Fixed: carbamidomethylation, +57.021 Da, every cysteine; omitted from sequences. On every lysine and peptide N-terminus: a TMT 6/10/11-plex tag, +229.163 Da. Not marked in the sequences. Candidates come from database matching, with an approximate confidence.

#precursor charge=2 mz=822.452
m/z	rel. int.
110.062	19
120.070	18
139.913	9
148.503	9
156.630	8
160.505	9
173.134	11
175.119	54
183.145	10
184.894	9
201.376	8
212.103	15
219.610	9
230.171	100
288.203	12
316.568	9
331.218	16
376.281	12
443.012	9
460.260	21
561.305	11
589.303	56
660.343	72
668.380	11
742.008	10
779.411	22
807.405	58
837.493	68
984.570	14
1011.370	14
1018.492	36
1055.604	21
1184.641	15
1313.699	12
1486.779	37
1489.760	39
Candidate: TEEAFPGGPLGALR (firm)
Calculated monoisotopic mass: 1642.8882 Da; Cleavages seen: 7 of 13; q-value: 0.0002; Protein: Elongator complex protein 5 (ELP5, Q8TE02); Position in protein: 79-92; Precursor neutral mass: 1642.889 Da; Order not shown by the fragments: P6-A12
Fragment assignments: 175.12 -> y1+; 212.10 -> internal PGG; 230.17 -> intact tag; 288.20 -> y2+; 331.22 -> b1+; 460.26 -> b2+; 561.31 -> a3+; 589.30 -> b3+; 660.34 -> b4+; 779.41 -> a5+; 807.41 -> b5+; 837.49 -> y9+; 984.57 -> y10+; 1055.60 -> y11+; 1184.64 -> y12+

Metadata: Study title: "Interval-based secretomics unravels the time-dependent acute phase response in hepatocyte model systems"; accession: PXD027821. organism=Homo sapiens. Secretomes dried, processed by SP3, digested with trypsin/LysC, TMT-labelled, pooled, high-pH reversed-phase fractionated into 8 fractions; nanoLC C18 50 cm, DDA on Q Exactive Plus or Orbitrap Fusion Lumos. Sample conditions: material: secretome (cell culture supernatant). The proteins were cleaved with trypsin.